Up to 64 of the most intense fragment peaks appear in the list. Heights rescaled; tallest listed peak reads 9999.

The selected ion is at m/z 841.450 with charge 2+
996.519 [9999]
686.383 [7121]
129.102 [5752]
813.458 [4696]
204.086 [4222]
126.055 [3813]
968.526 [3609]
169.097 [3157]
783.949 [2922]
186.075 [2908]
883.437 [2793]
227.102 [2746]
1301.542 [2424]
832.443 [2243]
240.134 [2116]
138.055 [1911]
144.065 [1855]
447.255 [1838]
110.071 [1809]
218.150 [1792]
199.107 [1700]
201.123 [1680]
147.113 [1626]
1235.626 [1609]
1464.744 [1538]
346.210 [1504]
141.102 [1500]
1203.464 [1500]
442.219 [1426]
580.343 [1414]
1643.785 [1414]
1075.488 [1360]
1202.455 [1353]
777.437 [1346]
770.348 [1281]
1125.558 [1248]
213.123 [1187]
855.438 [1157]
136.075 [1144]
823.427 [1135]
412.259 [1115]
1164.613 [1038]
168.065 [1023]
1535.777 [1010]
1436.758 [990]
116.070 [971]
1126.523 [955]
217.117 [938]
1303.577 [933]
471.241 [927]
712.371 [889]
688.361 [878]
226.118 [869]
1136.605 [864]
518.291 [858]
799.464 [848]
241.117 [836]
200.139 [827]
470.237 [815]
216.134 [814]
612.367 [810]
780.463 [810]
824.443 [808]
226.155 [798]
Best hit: DGRGAAQNIIPAATGAAK (99%)
Mods: none
Formula: C70H120N24O24
Intensity explained: 49%
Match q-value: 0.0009
Protein match: Glyceraldehyde-3-phosphate dehydrogenase (LOC103516640, A0A1S4EKC4)
Observed mass: 1680.885 Da
Stretches of unproven order: G2-N8, P11-A12, G15-A16
What each peak is:
b10	996.52
y8	686.38
y1-H2O	129.10
a10	968.53
y17++	783.95
b9	883.44
prec-H2O++	832.44
internal-PAA	240.13
y5	447.26
y2	218.15
y2-NH3	201.12
y1	147.11
b13	1235.63
b16	1464.74
y4	346.21
b9++	442.22
b8	770.35
a9	855.44
b12	1164.61
b17	1535.78
a16	1436.76
b15-H2O++	688.36
y6	518.29
y9	799.46
y2-H2O	200.14

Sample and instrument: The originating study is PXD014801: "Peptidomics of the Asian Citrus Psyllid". Source organism: Diaphorina citri. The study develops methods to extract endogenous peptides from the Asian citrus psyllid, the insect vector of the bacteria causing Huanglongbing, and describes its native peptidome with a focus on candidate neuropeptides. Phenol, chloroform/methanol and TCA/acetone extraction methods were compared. The peptides under study were measured in the absence of a protease digestion step. The data come from Orbitrap Fusion Lumos.